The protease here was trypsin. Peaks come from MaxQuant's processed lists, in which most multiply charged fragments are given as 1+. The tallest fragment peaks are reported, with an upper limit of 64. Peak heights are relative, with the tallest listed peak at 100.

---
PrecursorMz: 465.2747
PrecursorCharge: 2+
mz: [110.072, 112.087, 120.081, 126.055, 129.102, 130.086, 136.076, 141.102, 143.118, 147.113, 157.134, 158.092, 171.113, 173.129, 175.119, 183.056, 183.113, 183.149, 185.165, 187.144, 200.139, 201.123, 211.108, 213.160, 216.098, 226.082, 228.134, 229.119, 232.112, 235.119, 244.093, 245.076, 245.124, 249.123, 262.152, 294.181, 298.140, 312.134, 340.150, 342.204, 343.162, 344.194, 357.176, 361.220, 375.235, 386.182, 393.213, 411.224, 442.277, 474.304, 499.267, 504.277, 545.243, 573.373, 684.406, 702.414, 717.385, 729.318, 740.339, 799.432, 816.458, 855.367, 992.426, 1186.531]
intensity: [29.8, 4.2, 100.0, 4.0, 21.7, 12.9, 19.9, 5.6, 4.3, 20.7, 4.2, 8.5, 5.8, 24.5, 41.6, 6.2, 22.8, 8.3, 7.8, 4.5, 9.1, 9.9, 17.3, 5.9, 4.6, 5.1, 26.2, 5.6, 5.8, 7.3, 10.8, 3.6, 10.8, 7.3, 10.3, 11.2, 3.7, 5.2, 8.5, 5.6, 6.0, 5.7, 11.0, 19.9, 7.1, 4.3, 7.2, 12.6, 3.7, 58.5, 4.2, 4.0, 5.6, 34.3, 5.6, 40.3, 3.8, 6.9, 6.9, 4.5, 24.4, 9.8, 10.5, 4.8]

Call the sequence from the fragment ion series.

Precursor at m/z 465.2747 and 2+, hence neutral mass 928.535 Da.

Take water plus a proton (19.018) as the start and read the y series from the C-terminus:
y1 175.119: +156.101 = R
y2 262.152: +87.033 = S
y3 361.220: +99.068 = V
y4 474.304: +113.084 = L/I
y5 573.373: +99.069 = V
y6 702.414: +129.041 = E
y7 816.458: +114.044 = N
Gap between the last y ion and the whole peptide (MH+): 113.08 = L/I

b-ion ladder, read starting at the N-terminus, from a single proton (1.007):
b2 228.134: +227.127 = a gap that fits A + R, or L/I + N, or Q + V (order open)
b3 357.176: +129.042 = E

Assigned peptide LNEVIVSR, theoretical mass 928.534 Da. Note that the steps do not separate L from I.

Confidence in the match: 99%
Fragment annotation:
474.304,y(4)
175.119,y(1)
702.414,y(6)
573.373,y(5)
228.134,b(2)
816.458,y(7)
361.220,y(3)
211.108,b(2)-NH3
357.176,b(3)
245.124,y(2)-NH3
244.093,internal NE
262.152,y(2)
201.123,internal EV-CO
200.139,a(2)
158.092,y(1)-NH3
340.150,b(3)-NH3
185.165,internal VI-CO
343.162,internal NEV
213.160,internal VI
344.194,y(3)-NH3
229.119,internal EV
342.204,internal EVI
684.406,y(6)-H2O
226.082,internal NE-H2O
216.098,internal NE-CO
799.432,y(7)-NH3
112.087,R-NH3 immonium